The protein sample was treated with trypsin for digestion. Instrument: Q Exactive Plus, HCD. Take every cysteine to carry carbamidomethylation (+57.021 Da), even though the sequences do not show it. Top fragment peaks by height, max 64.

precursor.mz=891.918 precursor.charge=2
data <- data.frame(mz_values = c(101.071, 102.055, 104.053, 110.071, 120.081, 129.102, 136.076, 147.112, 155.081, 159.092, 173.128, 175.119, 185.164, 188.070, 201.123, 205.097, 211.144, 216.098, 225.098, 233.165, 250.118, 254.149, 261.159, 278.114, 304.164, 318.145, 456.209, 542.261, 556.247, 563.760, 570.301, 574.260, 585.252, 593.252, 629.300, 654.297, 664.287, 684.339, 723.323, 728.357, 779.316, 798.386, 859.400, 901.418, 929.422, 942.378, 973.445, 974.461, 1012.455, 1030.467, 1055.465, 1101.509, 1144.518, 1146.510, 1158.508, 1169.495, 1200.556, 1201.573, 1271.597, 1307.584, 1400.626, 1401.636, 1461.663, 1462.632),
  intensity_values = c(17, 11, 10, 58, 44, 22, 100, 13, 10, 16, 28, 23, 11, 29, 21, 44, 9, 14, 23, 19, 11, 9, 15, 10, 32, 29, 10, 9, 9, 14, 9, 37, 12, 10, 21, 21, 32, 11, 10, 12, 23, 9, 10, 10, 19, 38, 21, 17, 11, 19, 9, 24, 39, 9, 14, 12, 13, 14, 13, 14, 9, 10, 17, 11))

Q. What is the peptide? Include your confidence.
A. LFTAHNNMTNYATVW 99%

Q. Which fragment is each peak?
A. 136.076 immonium Y | 110.071 immonium H | 205.097 y1 | 120.081 immonium F | 1144.518 b10 | 304.164 y2 | 173.128 TV-CO internal | 201.123 TV internal | 654.297 b11²⁺ | 929.422 b8 | 233.165 a2 | 1030.467 b9 | 1461.663 b13-H2O | 159.092 immonium W | 261.159 b2 | 216.098 TN internal | 563.760 b10-H2O²⁺ | 1307.584 b11 | 1462.632 b13-NH3 | 1012.455 b9-H2O | 250.118 NY-CO internal | 684.339 b6 | 456.209 b8-H2O²⁺ | 104.053 immonium M | 278.114 NY internal | 798.386 b7 | 570.301 b5

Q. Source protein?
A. ATP-dependent RNA helicase A (DHX9, Q08211), residues 738 to 752.

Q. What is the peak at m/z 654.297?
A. What appears at m/z 654.297 is b11²⁺, namely the first 11 residues (LFTAHNNMTNY), charge 2+.

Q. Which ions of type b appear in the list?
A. b2, b5, b6, b7, b8, b9, b10 and b11.

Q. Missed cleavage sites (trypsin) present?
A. Zero missed sites.